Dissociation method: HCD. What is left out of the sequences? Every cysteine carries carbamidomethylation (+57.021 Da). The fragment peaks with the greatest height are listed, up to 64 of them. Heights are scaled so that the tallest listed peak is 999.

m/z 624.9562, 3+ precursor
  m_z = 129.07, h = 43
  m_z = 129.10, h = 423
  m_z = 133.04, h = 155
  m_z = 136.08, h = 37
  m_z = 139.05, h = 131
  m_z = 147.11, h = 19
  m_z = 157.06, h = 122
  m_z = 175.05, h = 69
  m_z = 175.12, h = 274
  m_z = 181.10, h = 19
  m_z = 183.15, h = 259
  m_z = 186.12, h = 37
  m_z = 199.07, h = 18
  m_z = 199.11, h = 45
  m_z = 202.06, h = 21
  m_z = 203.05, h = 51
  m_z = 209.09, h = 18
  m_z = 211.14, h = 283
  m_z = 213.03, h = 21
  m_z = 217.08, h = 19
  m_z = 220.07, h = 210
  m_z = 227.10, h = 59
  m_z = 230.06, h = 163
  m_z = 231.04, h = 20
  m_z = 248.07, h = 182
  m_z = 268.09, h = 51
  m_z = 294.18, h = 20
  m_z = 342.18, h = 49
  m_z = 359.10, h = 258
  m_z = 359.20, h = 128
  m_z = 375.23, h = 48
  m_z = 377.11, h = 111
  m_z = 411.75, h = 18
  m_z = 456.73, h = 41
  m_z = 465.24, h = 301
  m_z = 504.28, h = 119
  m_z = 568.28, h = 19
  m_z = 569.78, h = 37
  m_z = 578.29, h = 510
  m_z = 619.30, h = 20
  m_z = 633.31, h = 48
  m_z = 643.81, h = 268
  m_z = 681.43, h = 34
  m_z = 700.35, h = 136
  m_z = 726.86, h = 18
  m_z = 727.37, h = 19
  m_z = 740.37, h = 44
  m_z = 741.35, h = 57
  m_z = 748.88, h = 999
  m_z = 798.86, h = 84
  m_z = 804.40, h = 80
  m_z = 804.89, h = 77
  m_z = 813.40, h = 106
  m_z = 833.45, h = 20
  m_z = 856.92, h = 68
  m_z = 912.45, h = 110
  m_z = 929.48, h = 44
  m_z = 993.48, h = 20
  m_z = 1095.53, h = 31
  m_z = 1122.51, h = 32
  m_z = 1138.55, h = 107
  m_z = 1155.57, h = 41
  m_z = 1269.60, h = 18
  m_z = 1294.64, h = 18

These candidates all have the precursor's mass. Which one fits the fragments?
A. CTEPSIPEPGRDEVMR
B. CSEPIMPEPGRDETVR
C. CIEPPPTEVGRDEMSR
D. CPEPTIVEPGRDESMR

B fits best. Compare the matched b and y ions: 2 for A, 15 for B, 2 for C and 2 for D.

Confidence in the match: 99%
Assignments: [(175.12, "y1"), (375.23, "y3"), (504.28, "y4"), (619.30, "y5"), (929.48, "y8"), (465.24, "y8^2"), (1155.57, "y10"), (578.29, "y10^2"), (643.81, "y11^2"), (700.35, "y12^2"), (748.88, "y13^2"), (813.40, "y14^2"), (856.92, "y15^2"), (248.07, "b2"), (377.11, "b3"), (912.45, "y8-17"), (456.73, "y8-17^2"), (1138.55, "y10-17"), (569.78, "y10-17^2"), (740.37, "y13-17^2"), (804.40, "y14-18^2"), (804.89, "y14-17^2"), (230.06, "b2-18"), (359.10, "b3-18"), (133.04, "a1"), (220.07, "a2"), (183.15, "internal-PI-28"), (199.07, "internal-SE-18"), (199.11, "internal-EP-28"), (209.09, "internal-EP-18"), (211.14, "internal-PI"), (217.08, "internal-SE"), (227.10, "internal-EP"), (342.18, "internal-PIM"), (568.28, "internal-PIMPE")]